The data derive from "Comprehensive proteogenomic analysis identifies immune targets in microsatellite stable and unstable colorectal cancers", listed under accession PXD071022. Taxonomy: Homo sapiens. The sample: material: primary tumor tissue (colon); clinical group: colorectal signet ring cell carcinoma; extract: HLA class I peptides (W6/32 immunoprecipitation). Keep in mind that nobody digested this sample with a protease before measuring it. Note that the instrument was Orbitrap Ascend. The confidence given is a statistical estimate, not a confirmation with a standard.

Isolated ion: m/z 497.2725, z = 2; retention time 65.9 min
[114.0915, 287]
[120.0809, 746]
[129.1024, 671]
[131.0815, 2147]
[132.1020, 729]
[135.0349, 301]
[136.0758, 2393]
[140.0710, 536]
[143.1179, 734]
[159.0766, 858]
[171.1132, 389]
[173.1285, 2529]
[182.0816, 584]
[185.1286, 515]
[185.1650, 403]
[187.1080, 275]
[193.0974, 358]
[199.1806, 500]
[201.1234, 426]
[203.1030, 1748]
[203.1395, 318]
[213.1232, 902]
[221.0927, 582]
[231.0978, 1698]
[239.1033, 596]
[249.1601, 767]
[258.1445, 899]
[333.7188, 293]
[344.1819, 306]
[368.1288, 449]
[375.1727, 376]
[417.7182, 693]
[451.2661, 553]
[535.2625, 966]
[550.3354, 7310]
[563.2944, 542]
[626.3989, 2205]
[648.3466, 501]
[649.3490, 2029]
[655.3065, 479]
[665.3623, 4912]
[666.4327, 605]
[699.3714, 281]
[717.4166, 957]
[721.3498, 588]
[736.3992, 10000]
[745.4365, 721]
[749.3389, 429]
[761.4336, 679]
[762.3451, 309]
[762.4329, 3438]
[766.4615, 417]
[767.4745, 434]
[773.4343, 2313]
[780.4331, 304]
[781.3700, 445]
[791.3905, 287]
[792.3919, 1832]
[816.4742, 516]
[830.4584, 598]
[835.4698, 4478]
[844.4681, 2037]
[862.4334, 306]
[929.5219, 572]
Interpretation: SAVADVRLY (0.99)
Modified residues: none; Intensity explained: 46%; Bonds covered: 7 of 8; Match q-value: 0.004; Protein match: GPI alpha-1,2-mannosyltransferase 3 (PIGB, Q92521); Residues: 151-159; Precursor neutral mass: 992.530 Da; Stretches of unproven order: S1-A2
Interpreted peaks:
a2 131.0815
immonium Y 136.0758
int. AV-CO 143.1179
b2 159.0766
int. AV 171.1132
y1 182.0816
b3 258.1445
y3 451.2661
y4 550.3354
y5 665.3623
b7 699.3714
y6 736.3992
y7 835.4698